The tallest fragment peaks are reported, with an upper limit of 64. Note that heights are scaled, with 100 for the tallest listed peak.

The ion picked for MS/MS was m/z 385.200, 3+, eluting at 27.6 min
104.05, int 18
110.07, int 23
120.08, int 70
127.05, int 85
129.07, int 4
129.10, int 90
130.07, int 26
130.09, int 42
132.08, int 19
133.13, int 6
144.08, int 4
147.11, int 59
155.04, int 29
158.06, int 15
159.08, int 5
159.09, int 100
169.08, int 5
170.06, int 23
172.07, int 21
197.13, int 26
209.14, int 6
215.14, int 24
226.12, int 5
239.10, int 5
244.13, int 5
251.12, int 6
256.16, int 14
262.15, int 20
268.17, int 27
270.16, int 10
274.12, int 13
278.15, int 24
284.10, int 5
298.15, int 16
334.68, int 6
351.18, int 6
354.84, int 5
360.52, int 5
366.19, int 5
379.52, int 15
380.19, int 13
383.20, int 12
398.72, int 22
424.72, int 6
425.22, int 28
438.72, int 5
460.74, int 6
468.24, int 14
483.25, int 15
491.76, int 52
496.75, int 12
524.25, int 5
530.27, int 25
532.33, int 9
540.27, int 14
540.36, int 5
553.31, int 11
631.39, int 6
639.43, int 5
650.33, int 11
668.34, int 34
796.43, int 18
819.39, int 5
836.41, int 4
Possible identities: {"GNWKDKFMK": "99%"}
Modified residues: none; Intensity explained: 57%; Bonds covered: 8 of 8; Protein: Leukocyte elastase inhibitor (SERPINB1, P30740); Residues: 169-177; Organism: Homo sapiens
Annotation:
104.05	immonium M
120.08	immonium F
129.10	y1-H2O
130.09	y1-NH3
144.08	a2
147.11	y1
155.04	b2-NH3
159.09	immonium W
172.07	b2
244.13	int KD
278.15	y2
334.68	y5^2
366.19	y8^3
379.52	precursor-NH3^3
398.72	y6^2
425.22	y3
438.72	b7^2
483.25	y7-NH3^2
491.76	y7^2
540.27	y8-NH3^2
553.31	y4
650.33	y5-H2O
668.34	y5
796.43	y6

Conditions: Organism: Homo sapiens. Recorded for this sample: extract: whole proteome; method: triplex SILAC (light/medium/heavy), basic reversed-phase fractionation, Q Exactive; silac mix: light DMSO, medium lenalidomide 1 uM, heavy lenalidomide 10 uM; fraction: 09. Proteins were cut into peptides with trypsin. Fragmentation was carried out by HCD.